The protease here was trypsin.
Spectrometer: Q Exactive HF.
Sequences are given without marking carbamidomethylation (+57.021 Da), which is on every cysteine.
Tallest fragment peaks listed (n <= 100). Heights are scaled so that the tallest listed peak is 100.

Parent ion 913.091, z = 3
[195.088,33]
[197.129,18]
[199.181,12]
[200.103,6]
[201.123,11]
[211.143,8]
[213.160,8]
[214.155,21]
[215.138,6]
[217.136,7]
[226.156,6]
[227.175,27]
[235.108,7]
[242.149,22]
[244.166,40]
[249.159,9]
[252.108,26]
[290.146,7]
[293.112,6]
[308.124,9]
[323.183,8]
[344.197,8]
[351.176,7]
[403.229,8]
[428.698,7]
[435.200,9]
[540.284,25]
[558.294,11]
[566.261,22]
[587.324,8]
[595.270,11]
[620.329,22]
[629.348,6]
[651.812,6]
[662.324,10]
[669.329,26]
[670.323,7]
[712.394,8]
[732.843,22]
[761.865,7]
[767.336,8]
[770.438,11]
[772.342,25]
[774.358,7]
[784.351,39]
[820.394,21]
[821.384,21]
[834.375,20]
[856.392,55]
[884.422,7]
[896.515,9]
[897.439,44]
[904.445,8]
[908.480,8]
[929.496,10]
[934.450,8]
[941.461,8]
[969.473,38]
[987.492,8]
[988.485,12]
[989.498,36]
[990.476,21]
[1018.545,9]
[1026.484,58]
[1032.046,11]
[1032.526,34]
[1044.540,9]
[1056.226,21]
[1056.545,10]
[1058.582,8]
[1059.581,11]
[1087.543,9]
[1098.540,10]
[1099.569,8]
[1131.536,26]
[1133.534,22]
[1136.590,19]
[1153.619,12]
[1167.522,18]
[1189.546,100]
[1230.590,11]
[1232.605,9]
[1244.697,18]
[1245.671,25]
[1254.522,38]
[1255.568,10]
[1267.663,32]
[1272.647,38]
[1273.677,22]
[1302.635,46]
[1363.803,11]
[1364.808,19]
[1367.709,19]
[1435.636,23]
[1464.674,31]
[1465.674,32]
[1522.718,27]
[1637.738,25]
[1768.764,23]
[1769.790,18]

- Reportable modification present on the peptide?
  Yes, record deamidation on Q20.

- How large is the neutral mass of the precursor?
  With 1.00728 as the proton mass, (m/z − 1.00728) × 3 = 2736.251 Da.

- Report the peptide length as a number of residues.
  The peptide has 24 residues.

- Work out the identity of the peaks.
  - y9, 1189.546
- y8, 1026.484
- b9, 856.392
- y10, 1302.635
- y7, 897.439
- y6, 784.351
- b10, 969.473
- b2, 195.088
- y11, 1465.674
- y12, 1522.718
- y5, 669.329
- b3, 252.108
- y4, 540.284
- y13, 1637.738
- b14, 1435.636
- y14, 1768.764
- y9++, 595.270
- y3, 403.229
- b8-H2O, 767.336
- a4, 323.183
- y2, 290.146
- b4, 351.176
- b9++, 428.698
- y12++, 761.865
- y10++, 651.812

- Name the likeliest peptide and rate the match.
  GHGVFDTAAIMDGYLYELDQ[+0.9840]HLDR
Confidence: very high, 99%

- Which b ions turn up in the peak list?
  b2, b3, b4, b9, b10 and b14.

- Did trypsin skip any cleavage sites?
  No.

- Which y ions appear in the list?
  y2, y3, y4, y5, y6, y7, y8, y9, y10, y11, y12, y13 and y14.

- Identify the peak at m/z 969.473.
  At m/z 969.473 the ion is b10, which denotes the first 10 residues (GHGVFDTAAI), charge 1+.